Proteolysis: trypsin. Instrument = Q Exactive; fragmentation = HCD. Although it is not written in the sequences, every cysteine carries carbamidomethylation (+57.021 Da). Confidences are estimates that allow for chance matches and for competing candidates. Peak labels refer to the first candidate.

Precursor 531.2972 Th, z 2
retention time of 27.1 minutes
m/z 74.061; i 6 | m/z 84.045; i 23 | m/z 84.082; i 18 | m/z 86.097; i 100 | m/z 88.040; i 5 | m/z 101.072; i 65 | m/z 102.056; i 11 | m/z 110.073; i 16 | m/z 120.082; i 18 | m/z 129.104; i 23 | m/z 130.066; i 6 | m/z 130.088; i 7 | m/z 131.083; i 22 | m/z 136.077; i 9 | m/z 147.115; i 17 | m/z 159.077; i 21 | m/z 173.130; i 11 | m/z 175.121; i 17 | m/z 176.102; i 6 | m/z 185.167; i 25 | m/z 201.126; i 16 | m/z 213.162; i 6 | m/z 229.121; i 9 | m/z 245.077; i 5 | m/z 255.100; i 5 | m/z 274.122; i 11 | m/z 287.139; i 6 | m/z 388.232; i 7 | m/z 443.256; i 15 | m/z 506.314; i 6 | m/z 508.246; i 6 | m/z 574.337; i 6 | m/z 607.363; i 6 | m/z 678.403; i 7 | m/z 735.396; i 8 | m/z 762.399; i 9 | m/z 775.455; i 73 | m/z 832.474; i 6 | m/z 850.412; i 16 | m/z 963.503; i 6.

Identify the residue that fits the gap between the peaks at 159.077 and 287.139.
The interval measures 128.062 and matches glutamine (Q), residue mass 128.059.

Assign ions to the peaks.
y1 +R 175.121, y4 +FLA 506.314, y5 +T 607.363, y6 +A 678.403, y7 +P 775.455, y7++ 388.232, b2 +SA 159.077, b3 +Q 287.139, y8-H2O++ 443.256, a2 131.083, Imm-T 74.061, Imm-Q-NH3 84.045, Imm-L/I 86.097, Imm-Q 101.072, Imm-F 120.082

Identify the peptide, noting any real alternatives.
SAQPATFLAR (prob. 0.99)

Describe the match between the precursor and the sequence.
Calculated m/z 531.2905 implies an error of +12.5 ppm.

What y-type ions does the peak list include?
y1, y4, y5, y6 and y7.

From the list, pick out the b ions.
b2 and b3.

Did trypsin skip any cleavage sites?
No.